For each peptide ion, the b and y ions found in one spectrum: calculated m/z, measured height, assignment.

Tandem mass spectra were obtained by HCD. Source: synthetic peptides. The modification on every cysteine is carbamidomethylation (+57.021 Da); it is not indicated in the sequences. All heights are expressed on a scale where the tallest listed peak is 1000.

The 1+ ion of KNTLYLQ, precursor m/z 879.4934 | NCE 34
147.0764|140 y1
243.1452|260 b2
260.1605|150 y2
344.1928|230 b3
457.2769|600 b4
620.3402|850 b5
733.4243|1000 b6

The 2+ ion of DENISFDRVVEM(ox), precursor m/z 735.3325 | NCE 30
166.0532|310 y1
245.0768|430 b2
295.0958|180 y2
359.1198|710 b3
394.1642|40 y3
472.2038|100 b4
489.2198|20 b8^2+
559.2358|30 b5
588.2882|10 b10^2+
649.3338|60 y5
764.3607|130 y6
911.4291|280 y7
977.4323|60 b8
998.4612|1000 y8
1076.5007|120 b9
1111.5452|110 y9
1175.5691|260 b10
1225.5881|60 y10
1304.6117|160 b11

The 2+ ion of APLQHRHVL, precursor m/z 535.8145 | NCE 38
169.0972|530 b2
231.1703|60 y2
282.1812|120 b3
331.1983|60 y5^2+
368.2292|150 y3
395.2275|90 y6^2+
410.2398|60 b4
451.7696|160 y7^2+
470.2672|70 b8^2+
500.2960|530 y8^2+
524.3303|260 y4
547.2987|50 b5
661.3893|800 y5
703.3998|190 b6
789.4478|1000 y6
840.4587|180 b7
902.5319|840 y7
999.5847|160 y8

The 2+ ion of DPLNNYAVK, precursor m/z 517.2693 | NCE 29
147.1128|310 y1
213.0870|380 b2
246.1812|140 y2
317.2183|130 y3
326.1711|170 b3
411.2294|40 y7^2+
440.2140|50 b4
459.7558|690 y8^2+
480.2816|100 y4
554.2569|40 b5
594.3246|220 y5
708.3675|1000 y6
717.3203|40 b6
788.3574|60 b7
821.4516|600 y7
887.4258|30 b8
918.5043|20 y8

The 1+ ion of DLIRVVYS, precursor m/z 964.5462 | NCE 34
229.1183|340 b2
269.1132|70 y2
342.2024|250 b3
467.2500|50 y4
498.3035|500 b4
597.3719|140 b5
623.3511|80 y5
696.4403|160 b6
736.4352|70 y6
849.5193|1000 y7
859.5036|330 b7

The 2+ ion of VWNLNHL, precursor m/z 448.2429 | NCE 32
269.1608|880 y2
286.1550|330 b2
383.2037|520 y3
398.7086|40 y6^2+
400.1979|70 b3
496.2878|250 y4
610.3307|1000 y5
796.4100|520 y6

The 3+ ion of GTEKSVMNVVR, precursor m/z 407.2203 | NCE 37
159.0764|110 b2
175.1190|710 y1
187.1315|20 y3^2+
274.1874|660 y2
288.1190|20 b3
373.2558|430 y3
416.2140|50 b4
487.2987|1000 y4
503.2460|150 b5
602.3144|170 b6
618.3392|270 y5
717.4076|70 y6
733.3549|20 b7
804.4396|200 y7